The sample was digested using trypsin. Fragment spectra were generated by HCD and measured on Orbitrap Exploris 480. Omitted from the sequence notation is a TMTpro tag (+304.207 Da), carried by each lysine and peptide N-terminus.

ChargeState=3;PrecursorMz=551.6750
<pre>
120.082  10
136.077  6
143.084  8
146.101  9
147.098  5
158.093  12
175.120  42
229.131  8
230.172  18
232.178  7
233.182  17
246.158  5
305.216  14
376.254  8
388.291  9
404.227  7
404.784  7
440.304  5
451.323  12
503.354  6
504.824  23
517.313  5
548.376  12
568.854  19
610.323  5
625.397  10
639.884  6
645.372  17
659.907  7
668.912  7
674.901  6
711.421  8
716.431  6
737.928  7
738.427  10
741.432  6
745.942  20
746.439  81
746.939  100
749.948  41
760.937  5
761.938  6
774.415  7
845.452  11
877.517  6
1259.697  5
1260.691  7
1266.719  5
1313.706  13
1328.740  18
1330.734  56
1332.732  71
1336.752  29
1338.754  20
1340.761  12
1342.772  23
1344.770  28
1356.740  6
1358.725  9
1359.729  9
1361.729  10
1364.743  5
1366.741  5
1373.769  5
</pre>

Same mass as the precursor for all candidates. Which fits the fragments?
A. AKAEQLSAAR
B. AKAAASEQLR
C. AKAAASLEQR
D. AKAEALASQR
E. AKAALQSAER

Answer: A
Compare the matched b and y ions: 14 for A, 6 for B, 6 for C, 8 for D and 6 for E.

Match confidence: 99%
Peak identities: [(175.120, "y1+"), (504.824, "b4++"), (568.854, "b5++"), (645.372, "y6+"), (305.216, "cleaved tag"), (158.093, "y1-NH3+"), (845.452, "y8+"), (625.397, "b6++"), (229.131, "y2-NH3+"), (376.254, "b1+"), (774.415, "y7+"), (659.907, "b7-H2O++"), (404.227, "y4+"), (404.784, "b2++"), (668.912, "b7++"), (440.304, "b3++"), (517.313, "y5+"), (246.158, "y2+")]